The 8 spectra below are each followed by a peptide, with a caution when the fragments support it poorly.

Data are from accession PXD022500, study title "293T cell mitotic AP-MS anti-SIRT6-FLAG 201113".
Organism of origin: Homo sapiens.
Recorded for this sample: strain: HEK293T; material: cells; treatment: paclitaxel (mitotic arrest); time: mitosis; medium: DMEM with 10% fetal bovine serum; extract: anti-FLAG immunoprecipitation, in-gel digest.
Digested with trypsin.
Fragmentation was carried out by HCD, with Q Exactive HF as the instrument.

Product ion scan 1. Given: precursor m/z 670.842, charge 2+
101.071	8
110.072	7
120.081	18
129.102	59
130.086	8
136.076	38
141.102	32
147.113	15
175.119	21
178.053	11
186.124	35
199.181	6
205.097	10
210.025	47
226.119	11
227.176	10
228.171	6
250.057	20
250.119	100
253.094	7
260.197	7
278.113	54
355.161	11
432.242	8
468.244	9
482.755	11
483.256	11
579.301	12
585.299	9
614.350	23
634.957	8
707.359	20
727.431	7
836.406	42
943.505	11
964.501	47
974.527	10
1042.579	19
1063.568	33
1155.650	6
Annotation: imm. Q 101.071 | imm. F 120.081 | imm. Y 136.076 | y1 175.119 | int(VK) 228.171 | a2 250.119 | b2 278.113 | y7++ 482.755 | y7++ 13C 483.256 | y4 579.301 | y5 707.359 | y6 836.406 | y7 964.501 | y8 1063.568
Peptide: (cam)-GYVKEQFAWR
P(correct): 65%

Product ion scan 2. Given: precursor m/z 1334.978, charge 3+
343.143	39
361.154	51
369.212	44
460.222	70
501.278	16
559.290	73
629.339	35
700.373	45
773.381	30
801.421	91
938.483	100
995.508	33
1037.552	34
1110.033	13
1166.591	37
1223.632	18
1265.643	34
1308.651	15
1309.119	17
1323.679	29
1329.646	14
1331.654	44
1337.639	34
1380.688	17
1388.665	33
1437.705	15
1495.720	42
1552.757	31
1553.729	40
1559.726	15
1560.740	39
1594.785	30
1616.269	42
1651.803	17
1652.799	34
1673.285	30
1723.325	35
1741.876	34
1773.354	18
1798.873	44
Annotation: b3-H2O 343.143 | b3 361.154 | b4 460.222 | y4 501.278 | b5 559.290 | y5 629.339 | y6 700.373 | b7 773.381 | y7 801.421 | y8 938.483 | y9 1037.552 | y18++ 1110.033 | y10 1166.591 | b12 1331.654 | y12 1380.688 | y14 1651.803 | y14 13C 1652.799 | y28++ 1673.285 | y15 1798.873
Peptide: VTC(cam)VVVDISKDDPEVQFSWFVD(cam)DVEVHTAQTQPR
P(correct): 30%
Lower-ranked matches: VTC(cam)VVVDISKDDPEVQFSWFVDD(cam)VEVHTAQTQPR (confidence 25%)
Too few site-determining ions to place the modification firmly.

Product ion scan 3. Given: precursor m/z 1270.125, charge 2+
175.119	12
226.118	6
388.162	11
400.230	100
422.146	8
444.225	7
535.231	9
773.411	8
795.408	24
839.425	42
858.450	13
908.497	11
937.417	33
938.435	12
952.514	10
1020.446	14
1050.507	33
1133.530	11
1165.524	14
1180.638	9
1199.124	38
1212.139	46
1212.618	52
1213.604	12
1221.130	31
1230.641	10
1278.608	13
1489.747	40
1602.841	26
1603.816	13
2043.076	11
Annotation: y1 175.119 | int(PQ) 226.118 | b3 388.162 | y3 400.230 | int(NC(cam)F) 422.146 | b4 535.231 | y8-H3PO4 839.425 | y8 937.417 | y9-H3PO4 952.514 | b8 1020.446 | y9 1050.507 | b9 1133.530 | y10 1165.524 | y11-H3PO4 1180.638 | prec-H3PO4++ 1221.130 | y11 1278.608 | b12 1489.747
Peptide: LNC(cam)FLEQDLKLDIPTGTT(ph)PQR
P(correct): 80%
Lower-ranked matches: LNC(cam)FLEQDLKLDIPT(ph)GTTPQR (confidence 10%); LNC(cam)FLEQDLKLDIPTGT(ph)TPQR (confidence 10%)
Too few site-determining ions to place the modification firmly.
Species: Homo sapiens

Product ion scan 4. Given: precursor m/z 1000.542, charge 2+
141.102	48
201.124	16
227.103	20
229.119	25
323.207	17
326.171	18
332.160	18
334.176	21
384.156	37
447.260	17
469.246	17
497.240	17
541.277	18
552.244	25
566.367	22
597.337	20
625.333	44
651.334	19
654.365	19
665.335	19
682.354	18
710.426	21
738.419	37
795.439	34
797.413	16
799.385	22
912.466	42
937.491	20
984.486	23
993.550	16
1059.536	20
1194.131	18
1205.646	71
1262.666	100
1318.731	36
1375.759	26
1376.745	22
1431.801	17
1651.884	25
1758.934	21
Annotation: int(LPD) 326.171 | b2-NH3 332.160 | int(GYI) 334.176 | int(YGY) 384.156 | int(GYIL) 447.260 | int(YGYI) 497.240 | b4-NH3 552.244 | y5 651.334 | a5 654.365 | b5-NH3 665.335 | b5 682.354 | b6 795.439 | b13++ 797.413 | y8 993.550 | y10 1205.646 | y11 1318.731 | y12 1431.801 | y14 1651.884
Peptide: K(cam)YGYILPDITKDELFK
P(correct): 20%
Lower-ranked matches: (cam)-KYGYILPDITKDELFK (confidence 15%)
Too few site-determining ions to place the modification firmly.

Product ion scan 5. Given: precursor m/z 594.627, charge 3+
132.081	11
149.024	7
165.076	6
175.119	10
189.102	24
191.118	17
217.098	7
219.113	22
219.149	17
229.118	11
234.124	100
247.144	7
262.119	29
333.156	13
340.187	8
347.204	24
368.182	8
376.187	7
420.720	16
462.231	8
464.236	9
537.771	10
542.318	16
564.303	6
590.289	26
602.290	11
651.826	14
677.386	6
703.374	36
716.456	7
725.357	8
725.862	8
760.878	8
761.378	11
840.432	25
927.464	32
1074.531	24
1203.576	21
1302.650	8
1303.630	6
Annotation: y1 175.119 | int(FA-CO) 191.118 | int(FA) 219.113 | int(FV-CO) 219.149 | int(VE) 229.118 | a2 234.124 | int(FV) 247.144 | b2 262.119 | b3 333.156 | y3 347.204 | int(FVE) 376.187 | y7++ 420.720 | y4 462.231 | y8++ 464.236 | y9++ 537.771 | y5 590.289 | y10++ 602.290 | y11++ 651.826 | y6 703.374 | y12++ 725.357 | y12++ 13C 725.862 | y13++ 760.878 | y13++ 13C 761.378 | y7 840.432 | y8 927.464 | y9 1074.531 | y10 1203.576 | y11 1302.650
Peptide: (cam)-GFAFVEFSHLQDATR
P(correct): 65%

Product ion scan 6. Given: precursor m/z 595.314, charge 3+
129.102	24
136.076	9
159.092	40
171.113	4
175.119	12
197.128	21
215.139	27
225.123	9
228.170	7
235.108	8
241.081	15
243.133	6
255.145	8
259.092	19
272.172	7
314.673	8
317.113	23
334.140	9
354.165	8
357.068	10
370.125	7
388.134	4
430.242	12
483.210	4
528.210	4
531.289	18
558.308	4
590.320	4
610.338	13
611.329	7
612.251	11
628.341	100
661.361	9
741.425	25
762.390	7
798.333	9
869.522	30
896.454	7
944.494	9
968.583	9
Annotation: imm. W 159.092 | y1 175.119 | a2 215.139 | b2-H2O 225.123 | int(VK) 228.170 | int(EE-H2O) 241.081 | b2 243.133 | y2-NH3 255.145 | int(EE) 259.092 | y2 272.172 | y6++ 314.673 | b3-H2O 354.165 | int(EEE-H2O) 370.125 | int(EEE) 388.134 | y4 430.242 | b4-H2O 483.210 | y5 531.289 | y6-H2O 610.338 | b5-H2O 612.251 | y6 628.341 | y7 741.425 | y13-H2O++ 762.390 | b6-H2O 798.333 | y8 869.522 | y9 968.583
Peptide: ELEEEWVKLPTSAPR
P(correct): 99%
Species: Homo sapiens

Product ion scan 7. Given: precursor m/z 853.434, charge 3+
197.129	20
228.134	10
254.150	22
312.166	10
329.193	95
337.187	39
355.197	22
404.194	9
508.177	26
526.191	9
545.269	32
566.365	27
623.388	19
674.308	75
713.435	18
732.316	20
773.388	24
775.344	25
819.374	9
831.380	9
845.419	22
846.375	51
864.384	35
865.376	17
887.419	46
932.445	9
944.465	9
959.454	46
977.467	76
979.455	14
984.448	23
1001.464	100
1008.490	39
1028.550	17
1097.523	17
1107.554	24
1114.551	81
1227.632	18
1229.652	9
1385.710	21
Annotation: int(PV) 197.129 | int(IN) 228.134 | int(PVG) 254.150 | y3-NH3 312.166 | y3 329.193 | int(PVGT) 355.197 | b5-H2O 508.177 | b5 526.191 | y5 545.269 | y6 674.308 | y7 773.388 | b8-H2O 775.344 | b9-H2O 846.375 | b9 864.384 | y8 887.419 | b10-H2O 959.454 | b10 977.467 | y9-NH3 984.448 | y9 1001.464 | y10-NH3 1097.523 | y10 1114.551 | y11 1227.632 | y13 1385.710
Peptide: EGDAH(ox)PLGALPVGTLINNVESEPGR
P(correct): 70%

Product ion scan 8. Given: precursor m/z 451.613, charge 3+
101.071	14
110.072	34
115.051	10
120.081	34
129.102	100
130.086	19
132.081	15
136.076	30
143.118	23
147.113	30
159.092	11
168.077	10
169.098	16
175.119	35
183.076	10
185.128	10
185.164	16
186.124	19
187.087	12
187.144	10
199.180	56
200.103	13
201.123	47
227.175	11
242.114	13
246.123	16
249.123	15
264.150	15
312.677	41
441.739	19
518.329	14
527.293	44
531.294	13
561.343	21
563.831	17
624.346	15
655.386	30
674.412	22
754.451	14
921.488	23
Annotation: imm. H 110.072 | y1-H2O 129.102 | y1-NH3 130.086 | y1 147.113 | a2 199.180 | b2 227.175 | y4 518.329 | y10++ 563.831 | y5 655.386 | y6 754.451
Peptide: LLASTLVHSVK(cam)K
P(correct): 35%